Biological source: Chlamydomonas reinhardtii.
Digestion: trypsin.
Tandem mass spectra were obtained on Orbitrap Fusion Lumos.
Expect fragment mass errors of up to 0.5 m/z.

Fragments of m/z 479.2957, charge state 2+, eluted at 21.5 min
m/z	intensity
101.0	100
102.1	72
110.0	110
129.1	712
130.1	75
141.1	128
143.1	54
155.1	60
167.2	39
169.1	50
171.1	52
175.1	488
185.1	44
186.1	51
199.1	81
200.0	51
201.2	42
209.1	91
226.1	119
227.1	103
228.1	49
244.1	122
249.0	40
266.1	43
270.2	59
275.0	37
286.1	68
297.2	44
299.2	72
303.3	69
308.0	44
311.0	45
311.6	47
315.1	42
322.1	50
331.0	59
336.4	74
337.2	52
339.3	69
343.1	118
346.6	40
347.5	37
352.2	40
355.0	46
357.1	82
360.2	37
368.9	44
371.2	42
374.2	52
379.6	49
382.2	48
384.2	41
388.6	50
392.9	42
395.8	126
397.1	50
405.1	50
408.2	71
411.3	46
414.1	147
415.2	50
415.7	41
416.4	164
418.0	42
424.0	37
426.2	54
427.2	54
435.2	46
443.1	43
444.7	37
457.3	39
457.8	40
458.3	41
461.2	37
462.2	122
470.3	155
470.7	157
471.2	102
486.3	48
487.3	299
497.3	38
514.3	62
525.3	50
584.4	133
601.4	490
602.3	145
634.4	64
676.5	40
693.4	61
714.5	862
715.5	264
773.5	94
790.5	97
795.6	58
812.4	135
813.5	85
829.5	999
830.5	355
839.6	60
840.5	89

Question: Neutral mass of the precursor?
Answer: Mass (neutral) 956.577 Da, computed as (m/z − 1.00728) × 2.

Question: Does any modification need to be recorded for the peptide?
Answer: No.

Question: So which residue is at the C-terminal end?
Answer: Arginine (R)

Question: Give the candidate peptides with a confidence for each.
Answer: {"KDLNALKR": 0.99}

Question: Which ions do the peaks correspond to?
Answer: y1 at 175.1; b2-H2O at 226.1; b2 at 244.1; y2 at 303.3; b3-H2O at 339.3; b3 at 357.1; y3 at 416.4; y4 at 487.3; b5-NH3 at 525.3; y5-NH3 at 584.4; y5 at 601.4; y5 iso1 at 602.3; y6 at 714.5; y6 iso1 at 715.5; y7 at 829.5; y7 iso1 at 830.5

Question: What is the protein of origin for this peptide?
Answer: Small ribosomal subunit protein uS3c (rps3, Q08365), residues 510 to 517.

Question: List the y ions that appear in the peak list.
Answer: y1, y2, y3, y4, y5, y6 and y7.

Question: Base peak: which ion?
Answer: Peak at m/z 829.5, assigned y7: the last 7 residues (DLNALKR), charge 1+.

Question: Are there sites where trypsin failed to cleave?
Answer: After K1 and K7; 2 in total.